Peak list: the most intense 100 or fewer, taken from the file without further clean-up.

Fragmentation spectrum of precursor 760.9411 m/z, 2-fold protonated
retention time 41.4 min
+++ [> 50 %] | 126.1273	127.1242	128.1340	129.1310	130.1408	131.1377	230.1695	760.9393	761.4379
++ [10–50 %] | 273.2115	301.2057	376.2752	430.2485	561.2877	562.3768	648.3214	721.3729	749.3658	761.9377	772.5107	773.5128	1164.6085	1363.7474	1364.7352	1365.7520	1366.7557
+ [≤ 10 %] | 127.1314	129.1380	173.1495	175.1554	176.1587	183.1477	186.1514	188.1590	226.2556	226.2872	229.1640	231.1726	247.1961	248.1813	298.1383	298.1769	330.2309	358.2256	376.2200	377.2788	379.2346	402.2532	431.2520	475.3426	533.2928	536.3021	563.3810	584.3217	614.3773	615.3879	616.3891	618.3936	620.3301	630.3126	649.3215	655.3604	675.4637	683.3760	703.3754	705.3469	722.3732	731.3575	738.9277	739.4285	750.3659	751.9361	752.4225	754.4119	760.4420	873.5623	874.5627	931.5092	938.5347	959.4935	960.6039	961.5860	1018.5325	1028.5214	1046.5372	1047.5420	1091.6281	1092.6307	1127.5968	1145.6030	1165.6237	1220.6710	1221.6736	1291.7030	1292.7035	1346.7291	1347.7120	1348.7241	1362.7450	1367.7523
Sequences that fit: {"[TMT6plex]-AEMSTPLSVK[TMT6plex]": "almost certain"}
Formula: C61[13C]8H119N13[15N]2O20S
Monoisotopic mass: 1519.8686 Da
Error: -0.6 ppm
Matched intensity: 81%
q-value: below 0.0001
From protein: Receptor-interacting serine/threonine-protein kinase 1 (RIPK1, Q13546)
Organism: Homo sapiens
Neutral mass: 1519.868 Da
Order not shown by the fragments: none
Peaks accounted for:
y1 376.2752
y2 475.3426
y3 562.3768
y4 675.4637
y5 772.5107
y6 873.5623
y8 1091.6281
y9 1220.6710
b1 301.2057
b2 430.2485
b3 561.2877
b4 648.3214
b5 749.3658
b7 959.4935
b8 1046.5372
b9 1145.6030
b4-H2O 630.3126
b5-H2O 731.3575
b8-H2O 1028.5214
b9-H2O 1127.5968
a1 273.2115
a2 402.2532
a3 533.2928
a4 620.3301
a5 721.3729
a7 931.5092
precursor-H2O 2+ 751.9361
precursor-NH3 2+ 752.4225
precursor 2+ 760.9393
internal PLS 298.1769
tag ion 230.1695
tag reporter 126.1273
tag reporter 127.1242
tag reporter 127.1314
tag reporter 128.1340
tag reporter 129.1310
tag reporter 129.1380
tag reporter 130.1408
tag reporter 131.1377
tag ion 13C 231.1726
y1 13C 377.2788
b2 13C 431.2520
y3 13C 563.3810
b4 13C 649.3215
a5 13C 722.3732
b5 13C 750.3659
precursor 2+ 13C 761.4379
precursor 2+ 13C2 761.9377
y5 13C 773.5128
y6 13C 874.5627
b8 13C 1047.5420
y8 13C 1092.6307
y9 13C 1221.6736

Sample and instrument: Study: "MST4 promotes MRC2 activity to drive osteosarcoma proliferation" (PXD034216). In terms of species, the sample is from Homo sapiens. Proteolytic enzyme: trypsin. Note that the data were acquired on Orbitrap Fusion with HCD fragmentation.